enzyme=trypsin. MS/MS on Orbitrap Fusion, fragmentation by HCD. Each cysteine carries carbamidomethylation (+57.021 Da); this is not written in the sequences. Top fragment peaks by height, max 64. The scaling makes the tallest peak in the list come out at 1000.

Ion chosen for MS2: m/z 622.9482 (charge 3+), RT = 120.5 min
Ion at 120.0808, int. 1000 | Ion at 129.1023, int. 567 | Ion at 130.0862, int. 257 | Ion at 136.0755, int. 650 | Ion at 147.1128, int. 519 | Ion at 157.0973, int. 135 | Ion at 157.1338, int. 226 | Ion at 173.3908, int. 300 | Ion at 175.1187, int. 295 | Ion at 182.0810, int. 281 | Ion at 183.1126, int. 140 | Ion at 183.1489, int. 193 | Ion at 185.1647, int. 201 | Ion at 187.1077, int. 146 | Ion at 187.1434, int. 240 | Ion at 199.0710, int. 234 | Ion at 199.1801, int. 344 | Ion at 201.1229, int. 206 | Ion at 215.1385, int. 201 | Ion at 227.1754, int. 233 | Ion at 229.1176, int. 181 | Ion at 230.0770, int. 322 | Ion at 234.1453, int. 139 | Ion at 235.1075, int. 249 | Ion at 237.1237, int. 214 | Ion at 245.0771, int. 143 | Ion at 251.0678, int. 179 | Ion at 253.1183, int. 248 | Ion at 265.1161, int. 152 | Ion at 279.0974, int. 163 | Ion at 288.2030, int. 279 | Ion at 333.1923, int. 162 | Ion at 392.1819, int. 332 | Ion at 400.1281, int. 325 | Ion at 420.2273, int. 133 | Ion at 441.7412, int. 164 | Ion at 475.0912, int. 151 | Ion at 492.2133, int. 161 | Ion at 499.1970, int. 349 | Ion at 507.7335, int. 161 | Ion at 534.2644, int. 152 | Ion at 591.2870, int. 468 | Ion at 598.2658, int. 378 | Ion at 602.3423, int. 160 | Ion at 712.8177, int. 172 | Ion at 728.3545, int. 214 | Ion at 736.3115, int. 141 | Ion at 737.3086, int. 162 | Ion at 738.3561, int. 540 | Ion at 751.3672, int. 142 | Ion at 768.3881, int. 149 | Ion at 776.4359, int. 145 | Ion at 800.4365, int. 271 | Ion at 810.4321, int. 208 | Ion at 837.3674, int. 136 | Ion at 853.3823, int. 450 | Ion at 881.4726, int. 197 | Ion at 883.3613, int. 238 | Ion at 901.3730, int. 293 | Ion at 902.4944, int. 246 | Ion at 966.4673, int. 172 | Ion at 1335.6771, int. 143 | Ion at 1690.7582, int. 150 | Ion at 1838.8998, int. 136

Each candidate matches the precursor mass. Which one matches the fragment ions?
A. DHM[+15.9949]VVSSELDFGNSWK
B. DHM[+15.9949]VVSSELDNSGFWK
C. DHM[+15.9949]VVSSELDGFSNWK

Final answer: A, DHM[+15.9949]VVSSELDFGNSWK.

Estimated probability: 0.99
Matched peaks:
mz,ion
120.0808,F immonium
129.1023,y1-H2O
738.3561,y6
147.1128,y1
591.2870,y5
853.3823,y7
598.2658,b5
499.1970,b4
400.1281,b3
901.3730,b8
130.0862,y1-NH3
883.3613,b8-H2O
966.4673,y8
333.1923,y2
507.7335,b9++
534.2644,y4
420.2273,y3